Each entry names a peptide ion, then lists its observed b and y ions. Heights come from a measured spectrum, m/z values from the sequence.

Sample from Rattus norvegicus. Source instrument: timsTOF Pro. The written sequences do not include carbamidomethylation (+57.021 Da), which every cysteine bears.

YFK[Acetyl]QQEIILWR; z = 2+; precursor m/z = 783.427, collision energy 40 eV
[
mz=361.198 int=57 y2
mz=474.282 int=100 y3
mz=481.245 int=62 b3
mz=587.366 int=64 y4
mz=609.303 int=46 b4
mz=700.450 int=79 y5
mz=737.362 int=54 b5
mz=829.493 int=50 y6
mz=866.404 int=32 b6
mz=957.552 int=30 y7
mz=979.488 int=42 b7
mz=1085.610 int=35 y8
mz=1092.572 int=9 b8
mz=1205.656 int=8 b9
mz=1255.716 int=96 y9
]

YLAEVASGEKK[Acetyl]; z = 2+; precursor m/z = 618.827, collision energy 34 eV
[
mz=277.155 int=57 b2
mz=317.218 int=41 y2
mz=348.192 int=58 b3
mz=446.261 int=22 y3
mz=477.234 int=19 b4
mz=503.282 int=52 y4
mz=576.303 int=39 b5
mz=590.314 int=45 y5
mz=647.340 int=22 b6
mz=661.352 int=84 y6
mz=734.372 int=16 b7
mz=760.420 int=100 y7
mz=791.393 int=18 b8
mz=889.463 int=22 y8
mz=960.500 int=79 y9
mz=1073.584 int=25 y10
]

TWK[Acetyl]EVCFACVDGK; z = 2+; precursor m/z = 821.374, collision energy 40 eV
[
mz=288.134 int=39 b2
mz=319.161 int=69 y3
mz=418.230 int=46 y4
mz=458.240 int=100 b3
mz=578.260 int=63 y5
mz=587.282 int=27 b4
mz=649.297 int=22 y6
mz=686.351 int=59 b5
mz=796.366 int=28 y7
mz=846.381 int=28 b6
mz=956.396 int=24 y8
mz=993.450 int=5 b7
mz=1055.465 int=62 y9
mz=1184.507 int=24 y10
mz=1354.613 int=21 y11
]

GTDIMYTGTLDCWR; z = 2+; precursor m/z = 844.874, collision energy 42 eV
[
mz=274.103 int=38 b3
mz=361.198 int=7 y2
mz=387.187 int=61 b4
mz=518.228 int=42 b5
mz=521.229 int=28 y3
mz=636.256 int=41 y4
mz=681.291 int=30 b6
mz=749.340 int=27 y5
mz=782.339 int=25 b7
mz=839.360 int=5 b8
mz=850.388 int=38 y6
mz=907.409 int=97 y7
mz=940.408 int=6 b9
mz=1008.457 int=100 y8
mz=1053.492 int=7 b10
mz=1168.519 int=3 b11
mz=1171.520 int=89 y9
mz=1302.561 int=27 y10
mz=1415.645 int=4 y11
mz=1514.629 int=2 b13
mz=1530.672 int=8 y12
]

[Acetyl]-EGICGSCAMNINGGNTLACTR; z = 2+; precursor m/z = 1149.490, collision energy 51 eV
[
mz=436.197 int=100 y3
mz=507.234 int=27 y4
mz=620.318 int=81 y5
mz=721.366 int=29 y6
mz=892.431 int=36 y8
mz=949.452 int=37 y9
]

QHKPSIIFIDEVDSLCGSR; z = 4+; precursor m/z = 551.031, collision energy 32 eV
[
mz=319.172 int=62 y3
mz=476.274 int=82 b8(2+)
mz=479.203 int=91 y4
mz=578.305 int=20 b5
mz=590.330 int=100 b10(2+)
mz=592.287 int=52 y5
mz=679.319 int=90 y6
mz=699.322 int=10 y12(2+)
mz=761.899 int=81 b13(2+)
mz=794.346 int=47 y7
mz=804.473 int=27 b7
mz=893.415 int=29 y8
mz=904.448 int=81 y16(2+)
mz=951.541 int=42 b8
]

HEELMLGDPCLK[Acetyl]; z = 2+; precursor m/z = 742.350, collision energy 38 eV
[
mz=189.123 int=24 y1
mz=267.109 int=23 b2
mz=302.207 int=40 y2
mz=396.151 int=28 b3
mz=462.238 int=33 y3
mz=509.235 int=51 b4
mz=559.291 int=61 y4
mz=640.276 int=33 b5
mz=674.318 int=28 y5
mz=731.339 int=19 y6
mz=753.360 int=60 b6
mz=810.381 int=25 b7
mz=844.423 int=30 y7
mz=925.408 int=100 b8
mz=975.464 int=4 y8
mz=1022.461 int=29 b9
mz=1182.492 int=10 b10
mz=1295.576 int=26 b11
]

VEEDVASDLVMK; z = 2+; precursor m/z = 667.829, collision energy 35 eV
[
mz=229.118 int=61 b2
mz=278.153 int=34 y2
mz=377.222 int=30 y3
mz=473.188 int=51 b4
mz=490.306 int=37 y4
mz=572.256 int=13 b5
mz=605.333 int=43 y5
mz=692.365 int=38 y6
mz=730.325 int=22 b7
mz=763.402 int=100 y7
mz=977.497 int=34 y9
mz=1057.505 int=19 b10
mz=1106.540 int=28 y10
]

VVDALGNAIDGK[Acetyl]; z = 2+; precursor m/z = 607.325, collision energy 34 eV
[
mz=199.144 int=80 b2
mz=246.145 int=89 y2
mz=314.171 int=42 b3
mz=361.172 int=100 y3
mz=385.208 int=57 b4
mz=474.256 int=52 y4
mz=498.292 int=33 b5
mz=545.293 int=23 y5
mz=555.314 int=22 b6
mz=659.336 int=36 y6
mz=669.357 int=52 b7
mz=716.357 int=32 y7
mz=740.394 int=82 b8
mz=829.441 int=30 y8
mz=853.478 int=25 b9
mz=900.479 int=41 y9
mz=968.505 int=8 b10
mz=1015.505 int=37 y10
]

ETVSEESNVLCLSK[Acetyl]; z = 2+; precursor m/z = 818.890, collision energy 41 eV
[
mz=231.098 int=68 b2
mz=276.155 int=63 y2
mz=330.166 int=30 b3
mz=389.239 int=65 y3
mz=417.198 int=21 b4
mz=546.241 int=63 b5
mz=549.270 int=53 y4
mz=662.354 int=100 y5
mz=675.283 int=46 b6
mz=761.423 int=53 y6
mz=762.315 int=34 b7
mz=875.466 int=48 y7
mz=876.358 int=77 b8
mz=962.498 int=48 y8
mz=975.427 int=7 b9
mz=1088.511 int=33 b10
mz=1091.540 int=12 y9
mz=1220.583 int=18 y10
mz=1248.541 int=26 b11
mz=1307.615 int=8 y11
mz=1361.625 int=32 b12
mz=1448.657 int=34 b13
]